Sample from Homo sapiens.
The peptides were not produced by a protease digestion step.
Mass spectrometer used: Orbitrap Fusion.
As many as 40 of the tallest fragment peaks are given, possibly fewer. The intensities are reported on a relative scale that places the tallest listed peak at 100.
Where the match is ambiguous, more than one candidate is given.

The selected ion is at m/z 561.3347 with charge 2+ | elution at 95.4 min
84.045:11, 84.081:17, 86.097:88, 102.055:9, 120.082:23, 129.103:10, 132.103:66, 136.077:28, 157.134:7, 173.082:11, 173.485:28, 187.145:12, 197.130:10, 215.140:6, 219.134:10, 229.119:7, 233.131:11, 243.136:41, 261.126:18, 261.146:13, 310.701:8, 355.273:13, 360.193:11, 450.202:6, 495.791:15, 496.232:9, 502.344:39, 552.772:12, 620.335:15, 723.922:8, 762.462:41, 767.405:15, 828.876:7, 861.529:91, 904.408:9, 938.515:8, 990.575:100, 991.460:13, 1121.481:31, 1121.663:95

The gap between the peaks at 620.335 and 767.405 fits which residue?
It works out to 147.070, which fits phenylalanine (F) (residue mass 147.068).

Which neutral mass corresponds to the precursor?
A neutral mass of 1120.655 Da follows from (m/z − 1.00728) × 2.

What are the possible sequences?
1) KLIFPYVEL - secure, 99%

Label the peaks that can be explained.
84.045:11 [imm. E-H2O], 84.081:17 [imm. K-NH3], 86.097:88 [imm. L/I], 102.055:9 [imm. E], 120.082:23 [imm. F], 129.103:10 [unassigned], 132.103:66 [y1], 136.077:28 [imm. Y], 157.134:7 [unassigned], 173.082:11 [unassigned], 173.485:28 [unassigned], 187.145:12 [unassigned], 197.130:10 [unassigned], 215.140:6 [unassigned], 219.134:10 [unassigned], 229.119:7 [int. VE], 233.131:11 [int. PY-CO], 243.136:41 [y2-H2O], 261.126:18 [int. PY], 261.146:13 [y2], 310.701:8 [unassigned], 355.273:13 [b3], 360.193:11 [int. PYV], 450.202:6 [unassigned], 495.791:15 [b8^2], 496.232:9 [unassigned], 502.344:39 [b4], 552.772:12 [unassigned], 620.335:15 [y5], 723.922:8 [unassigned], 762.462:41 [b6], 767.405:15 [y6], 828.876:7 [unassigned], 861.529:91 [b7], 904.408:9 [unassigned], 938.515:8 [unassigned], 990.575:100 [b8], 991.460:13 [unassigned], 1121.481:31 [unassigned], 1121.663:95 [unassigned]

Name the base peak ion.
The peak at m/z 990.575 belongs to b8, i.e. the first 8 residues (KLIFPYVE), charge 1+.